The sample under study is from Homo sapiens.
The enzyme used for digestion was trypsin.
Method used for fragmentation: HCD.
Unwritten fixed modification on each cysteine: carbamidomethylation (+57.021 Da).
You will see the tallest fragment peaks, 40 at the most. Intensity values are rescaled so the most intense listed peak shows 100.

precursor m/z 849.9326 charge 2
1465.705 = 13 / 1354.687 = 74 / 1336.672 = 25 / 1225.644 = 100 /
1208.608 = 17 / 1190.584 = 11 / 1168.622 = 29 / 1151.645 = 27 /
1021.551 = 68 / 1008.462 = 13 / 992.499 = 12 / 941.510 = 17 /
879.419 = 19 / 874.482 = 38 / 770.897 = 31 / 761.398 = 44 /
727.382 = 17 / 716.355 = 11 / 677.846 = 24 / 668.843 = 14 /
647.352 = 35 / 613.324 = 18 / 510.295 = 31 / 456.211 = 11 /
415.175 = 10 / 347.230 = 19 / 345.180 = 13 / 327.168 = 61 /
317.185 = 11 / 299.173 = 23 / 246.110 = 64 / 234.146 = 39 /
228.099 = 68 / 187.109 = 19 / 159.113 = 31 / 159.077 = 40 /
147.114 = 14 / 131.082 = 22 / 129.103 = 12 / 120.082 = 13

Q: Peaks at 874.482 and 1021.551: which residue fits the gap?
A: With a residue mass of 147.068, phenylalanine (F) matches the gap of 147.069.

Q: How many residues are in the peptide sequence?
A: Number of residues: 15.

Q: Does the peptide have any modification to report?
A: Yes, report deamidation on Q5.

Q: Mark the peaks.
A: 120.08 (F immonium); 129.10 (y(1)-H2O); 131.08 (a(2)); 147.11 (y(1)); 159.08 (b(2)); 159.11 (int. SV-CO); 187.11 (int. SV); 228.10 (b(3)-H2O); 234.15 (y(2)); 246.11 (b(3)); 317.19 (a(4)); 327.17 (b(4)-H2O); 345.18 (b(4)); 347.23 (y(3)); 415.18 (int. NHY); 456.21 (b(5)-H2O); 510.30 (y(4)); 613.32 (y(10) 2+); 647.35 (y(5)); 668.84 (y(11)-H2O 2+); 677.85 (y(11) 2+); 727.38 (y(12) 2+); 761.40 (y(6)); 770.90 (y(13) 2+); 874.48 (y(7)); 1021.55 (y(8)); 1168.62 (y(9)); 1208.61 (y(10)-NH3); 1225.64 (y(10)); 1336.67 (y(11)-H2O); 1354.69 (y(11)); 1465.71 (b(13))

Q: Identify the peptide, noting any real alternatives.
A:
1. SASVQ[+0.9840]GFFLNHYLSK | 99%